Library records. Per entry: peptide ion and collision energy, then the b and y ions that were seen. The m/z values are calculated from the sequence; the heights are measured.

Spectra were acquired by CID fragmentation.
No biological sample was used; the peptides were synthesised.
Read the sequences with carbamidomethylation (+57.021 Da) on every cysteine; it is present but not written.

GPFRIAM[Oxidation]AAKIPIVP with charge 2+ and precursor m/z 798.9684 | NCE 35
302.150/1 [b3] 369.250/1 [y7++] 395.207/1 [b7++] 404.768/1 [y8++]
425.276/8 [y4] 458.251/1 [b4] 466.245/1 [b9++] 530.292/1 [b10++]
538.360/1 [y5] 570.346/1 [y11++] 571.335/1 [b5] 586.834/7 [b11++]
635.360/2 [b12++] 642.372/3 [b6] 648.397/1 [y12++] 666.455/1 [y6]
691.902/8 [b13++] 737.492/1 [y7] 741.437/100 [b14++] 770.458/1 [y14++]
789.408/2 [b7] 808.529/1 [y8] 860.445/3 [b8] 931.482/16 [b9]
955.565/1 [y9] 1026.602/1 [y10] 1059.577/3 [b10] 1139.686/1 [y11]
1172.661/26 [b11] 1269.714/1 [b12] 1382.798/1 [b13] 1481.866/1 [b14]

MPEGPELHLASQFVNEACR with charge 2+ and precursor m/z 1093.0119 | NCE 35
335.150/1 [y2] 358.143/2 [b3] 406.187/6 [y3] 415.165/1 [b4]
502.747/1 [b9++] 512.217/1 [b5] 535.229/5 [y4] 538.266/1 [b10++]
581.782/1 [b11++] 591.272/1 [y10++] 641.260/3 [b6] 649.272/12 [y5]
716.344/5 [y12++] 719.345/2 [b13++] 748.341/10 [y6] 754.344/6 [b7]
772.886/4 [y13++] 825.901/1 [b15++] 837.407/1 [y14++] 885.933/12 [y15++]
890.422/1 [b16++] 891.403/16 [b8] 895.409/17 [y7] 914.444/100 [y16++]
978.965/28 [y17++] 1004.487/22 [b9] 1023.468/8 [y8] 1027.492/23 [y18++]
1075.524/37 [b10] 1110.500/33 [y9] 1162.556/6 [b11] 1181.537/52 [y10]
1290.615/7 [b12] 1294.621/37 [y11] 1431.680/38 [y12] 1437.683/6 [b13]
1536.752/7 [b14] 1544.764/11 [y13] 1650.794/2 [b15] 1673.806/1 [y14]
1770.859/2 [y15] 1779.837/4 [b16] 1827.881/4 [y16] 1850.874/1 [b17]
1956.923/2 [y17]

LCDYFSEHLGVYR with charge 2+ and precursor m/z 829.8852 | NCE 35
274.122/4 [b2] 338.182/16 [y2] 372.711/2 [y6++] 389.149/20 [b3]
437.233/7 [y7++] 437.251/7 [y3] 480.749/3 [y8++] 494.272/56 [y4]
552.212/7 [b4] 554.283/5 [y9++] 583.253/1 [b9++] 607.356/39 [y5]
635.814/43 [y10++] 661.298/1 [b11++] 693.328/34 [y11++] 699.281/8 [b5]
744.415/59 [y6] 773.343/41 [y12++] 786.313/4 [b6] 873.458/28 [y7]
915.355/5 [b7] 960.490/100 [y8] 1052.414/25 [b8] 1107.558/65 [y9]
1165.498/45 [b9] 1222.520/8 [b10] 1270.621/26 [y10] 1321.588/25 [b11]
1385.648/35 [y11] 1484.651/11 [b12] 1545.679/1 [y12]

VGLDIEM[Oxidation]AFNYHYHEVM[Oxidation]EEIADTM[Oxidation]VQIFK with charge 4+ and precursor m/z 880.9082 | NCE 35
270.181/1 [b3] 294.181/7 [y2] 385.208/6 [b4] 391.217/1 [y6++]
407.265/10 [y3] 498.292/3 [b5] 499.255/1 [y8++] 534.773/9 [y9++]
535.324/12 [y4] 591.315/6 [y10++] 612.607/1 [b15+++] 627.335/3 [b6]
634.392/18 [y5] 645.630/3 [b16+++] 651.310/1 [y16+++] 694.641/7 [b17+++]
703.824/6 [b12++] 705.664/3 [y17+++] 720.358/2 [y12++] 737.656/7 [b18+++]
751.350/3 [y18+++] 774.370/7 [b7] 780.670/100 [b19+++] 781.428/51 [y6]
785.356/7 [b13++] 793.876/10 [y13++] 818.364/67 [b20+++] 842.044/22 [b21+++]
843.410/10 [y14++] 843.719/10 [y20+++] 845.407/22 [b8] 853.885/21 [b14++]
882.475/1 [y7] 907.931/14 [y15++] 914.068/33 [b23+++] 918.406/6 [b15++]
963.080/24 [b24+++] 965.433/7 [y23+++] 967.941/8 [b16++] 976.461/1 [y16++]
992.476/2 [b9] 996.103/30 [b25+++] 997.502/49 [y8] 1008.447/13 [y24+++]
1038.789/48 [b26+++] 1041.458/15 [b17++] 1057.992/6 [y17++] 1068.539/35 [y9]
1076.484/83 [b27+++] 1084.484/13 [y26+++] 1105.980/9 [b18++] 1106.519/6 [b10]
1170.501/75 [b19++] 1181.623/7 [y10] 1208.053/7 [y19++] 1227.043/40 [b20++]
1262.562/21 [b21++] 1269.582/1 [b11] 1310.666/1 [y11] 1320.075/9 [b22++]
1338.609/1 [y21++] 1370.599/2 [b23++] 1406.641/1 [b12] 1439.709/1 [y12]
1444.117/2 [b24++] 1447.645/1 [y23++] 1557.680/1 [b26++] 1568.709/1 [y25++]
1569.704/1 [b13] 1586.744/1 [y13] 1614.222/3 [b27++] 1682.764/1 [y27++]

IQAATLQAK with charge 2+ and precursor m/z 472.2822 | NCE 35
147.113/1 [y1] 218.150/1 [y2] 230.150/1 [y4++] 242.150/31 [b2]
280.674/1 [y5++] 313.187/10 [b3] 316.192/1 [y6++] 346.208/2 [y3]
384.224/3 [b4] 415.740/7 [y8++] 459.293/3 [y4] 485.272/1 [b5]
560.340/7 [y5] 598.356/1 [b6] 631.377/17 [y6] 702.414/100 [y7]
726.414/1 [b7] 797.452/1 [b8] 830.473/3 [y8]

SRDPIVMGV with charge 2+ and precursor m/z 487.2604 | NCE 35
175.108/23 [y2] 244.140/1 [b2] 285.156/1 [b5++] 306.148/60 [y3]
334.690/1 [b6++] 359.167/3 [b3] 400.210/23 [b7++] 405.217/18 [y4]
428.721/65 [b8++] 456.220/2 [b4] 518.301/1 [y5] 569.304/23 [b5]
615.353/2 [y6] 668.373/100 [b6] 730.380/2 [y7] 799.413/66 [b7]
856.435/15 [b8] 886.482/1 [y8]

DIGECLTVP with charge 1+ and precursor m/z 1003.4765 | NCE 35
286.140/1 [b3] 316.187/1 [y3] 415.182/1 [b4] 429.271/1 [y4]
575.213/1 [b5] 589.301/1 [y5] 688.297/1 [b6] 718.344/1 [y6]
775.365/1 [y7] 789.345/2 [b7] 888.413/100 [b8] 888.450/100 [y8]

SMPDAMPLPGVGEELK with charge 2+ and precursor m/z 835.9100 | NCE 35
260.197/1 [y2] 316.133/1 [b3] 389.239/1 [y3] 431.159/1 [b4]
471.269/2 [y9++] 502.197/4 [b5] 518.282/1 [y4] 575.304/6 [y5]
585.315/2 [y11++] 620.834/1 [y12++] 633.237/19 [b6] 674.372/2 [y6]
678.347/2 [y13++] 726.874/100 [y14++] 730.290/3 [b7] 731.393/2 [y7]
792.394/7 [y15++] 828.446/17 [y8] 843.374/1 [b8] 940.427/1 [b9]
941.530/2 [y9] 997.448/1 [b10] 1038.583/75 [y10] 1096.517/3 [b11]
1153.538/1 [b12] 1169.623/9 [y11] 1240.661/3 [y12] 1282.581/1 [b13]
1355.688/2 [y13] 1411.623/1 [b14] 1452.740/2 [y14] 1524.707/2 [b15]

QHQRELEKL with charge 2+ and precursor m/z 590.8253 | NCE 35
260.197/29 [y2] 266.125/7 [b2] 316.187/1 [y5++] 340.167/1 [b5++]
389.239/11 [y3] 394.183/3 [b3] 394.237/3 [y6++] 396.709/1 [b6++]
458.267/2 [y7++] 461.230/15 [b7++] 502.324/13 [y4] 525.278/100 [b8++]
526.796/33 [y8++] 550.284/5 [b4] 631.366/2 [y5] 679.327/13 [b5]
787.467/12 [y6] 792.411/19 [b6] 915.526/24 [y7] 921.454/54 [b7]
1049.549/1 [b8]